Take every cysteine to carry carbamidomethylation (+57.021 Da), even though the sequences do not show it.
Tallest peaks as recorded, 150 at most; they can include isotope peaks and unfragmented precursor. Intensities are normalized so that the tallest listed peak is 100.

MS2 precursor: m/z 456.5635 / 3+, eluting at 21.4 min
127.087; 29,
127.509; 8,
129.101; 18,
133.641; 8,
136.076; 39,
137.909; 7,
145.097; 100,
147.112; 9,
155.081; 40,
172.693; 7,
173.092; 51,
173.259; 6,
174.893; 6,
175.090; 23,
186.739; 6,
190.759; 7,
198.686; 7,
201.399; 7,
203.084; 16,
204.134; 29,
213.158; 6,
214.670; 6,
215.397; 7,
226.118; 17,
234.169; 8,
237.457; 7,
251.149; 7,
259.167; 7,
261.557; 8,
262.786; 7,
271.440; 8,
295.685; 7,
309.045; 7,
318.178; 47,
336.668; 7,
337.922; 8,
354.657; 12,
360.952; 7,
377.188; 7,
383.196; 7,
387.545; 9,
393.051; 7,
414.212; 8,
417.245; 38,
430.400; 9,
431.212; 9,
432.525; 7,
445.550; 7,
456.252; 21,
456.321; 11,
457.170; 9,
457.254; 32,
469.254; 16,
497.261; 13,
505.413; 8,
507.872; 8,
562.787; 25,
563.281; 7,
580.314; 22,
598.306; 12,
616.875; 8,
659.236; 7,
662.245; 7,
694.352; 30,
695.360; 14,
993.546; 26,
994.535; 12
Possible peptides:
* ATAMGK[GG]NYVNGK (prob. 99%)
Modified residues: a diglycine remnant of ubiquitin on K6
Molecular formula: C57H94N18O19S
Precursor mass error: +1.7 ppm
Share of listed intensity explained: 57%
Protein's organism: Homo sapiens
Order not shown by the fragments: A1-T2, G5-K6
Fragment matches:
129.10  y1-H2O+
136.08  imm(Y)
145.10  a2+
147.11  y1+
155.08  b2-H2O+
173.09  b2+
175.09  AM-CO internal
203.08  AM internal
204.13  y2+
226.12  b3-H2O+
318.18  y3+
377.19  NYV internal
414.21  GK[GG]N internal
417.25  y4+
431.21  MGK[GG] internal
497.26  y8++
562.79  y9++
563.28  y5-NH3+
580.31  y5+
598.31  y10++
694.35  y6+
695.36  y6+ M+1

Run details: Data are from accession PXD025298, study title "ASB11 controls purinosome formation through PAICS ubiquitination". Material from Homo sapiens was analysed. Conditions of this sample: material: kidney cells; treatment: proteasome inhibitor MG132; dose: 1 mM; time: 16 hours; medium: SILAC DMEM with 10% dialyzed fetal bovine serum; extract: K-ε-GG ubiquitin remnant peptide enrichment; method: SILAC (heavy Arg10/Lys6 vs light), Orbitrap Elite; silac mix: ASB11 overexpression (heavy) vs empty vector (light). Digestion: trypsin. MS/MS fragmentation: HCD.